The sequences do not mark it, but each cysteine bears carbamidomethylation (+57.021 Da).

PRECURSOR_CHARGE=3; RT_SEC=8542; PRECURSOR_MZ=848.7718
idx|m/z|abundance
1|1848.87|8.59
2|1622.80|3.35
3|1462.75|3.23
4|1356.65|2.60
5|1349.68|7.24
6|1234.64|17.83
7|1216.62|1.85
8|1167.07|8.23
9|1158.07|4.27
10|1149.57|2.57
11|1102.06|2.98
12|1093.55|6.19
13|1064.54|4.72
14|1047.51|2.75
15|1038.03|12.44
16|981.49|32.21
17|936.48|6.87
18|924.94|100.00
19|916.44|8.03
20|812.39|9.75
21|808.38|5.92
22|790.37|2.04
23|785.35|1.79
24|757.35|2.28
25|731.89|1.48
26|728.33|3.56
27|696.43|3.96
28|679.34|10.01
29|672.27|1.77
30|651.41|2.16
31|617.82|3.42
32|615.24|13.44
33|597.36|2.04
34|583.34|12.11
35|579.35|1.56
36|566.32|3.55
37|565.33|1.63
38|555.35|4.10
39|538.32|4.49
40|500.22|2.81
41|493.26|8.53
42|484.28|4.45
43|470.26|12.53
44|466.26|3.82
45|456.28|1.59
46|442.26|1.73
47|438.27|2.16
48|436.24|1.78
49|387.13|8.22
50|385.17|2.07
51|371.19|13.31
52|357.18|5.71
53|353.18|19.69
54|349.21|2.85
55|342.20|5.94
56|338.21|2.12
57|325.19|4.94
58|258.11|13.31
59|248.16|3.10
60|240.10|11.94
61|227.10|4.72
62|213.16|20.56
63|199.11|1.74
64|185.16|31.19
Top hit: LVEQLLPECLDGLQKEWGSTTK
Confidence: 99%
Competing matches: none
Modifications: only the fixed ones; Elemental formula: C112H182N28O37S; Intensity explained: 89%; Cleavages seen: 17 of 21; Observed mass: 2543.294 Da
Fragment matches: {"y2": 248.16, "y3": 349.21, "y4": 436.24, "y5": 493.26, "y6": 679.34, "y7": 808.38, "y8": 936.48, "y9": 1064.54, "y11": 1234.64, "y11(2+)": 617.82, "y12": 1349.68, "y13": 1462.75, "y14": 1622.80, "y16": 1848.87, "y16(2+)": 924.94, "y17(2+)": 981.49, "y18(2+)": 1038.03, "y19(2+)": 1102.06, "b2": 213.16, "b3": 342.20, "b4": 470.26, "b5": 583.34, "b6": 696.43, "y7-H2O": 790.37, "y9-NH3": 1047.51, "y11-H2O": 1216.62, "y16-NH3(2+)": 916.44, "y19-NH3(2+)": 1093.55, "y20-NH3(2+)": 1158.07, "b5-H2O": 565.33, "b5-NH3": 566.32, "a2": 185.16, "a4": 442.26, "a5": 555.35, "internal PE-CO": 199.11, "internal PE": 227.10, "internal EQ-H2O": 240.10, "internal EQ": 258.11, "internal EQL-H2O": 353.18, "internal VEQ": 357.18, "internal EQL": 371.19, "internal PEC": 387.13, "internal EQLL": 484.28, "internal LPEC": 500.22, "internal PECLD": 615.24, "internal PECLDG": 672.27}

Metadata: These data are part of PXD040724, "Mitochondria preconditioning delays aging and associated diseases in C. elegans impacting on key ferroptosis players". This one is from Caenorhabditis elegans. Proteins were subjected to digestion with trypsin. For these measurements the instrument was Q Exactive.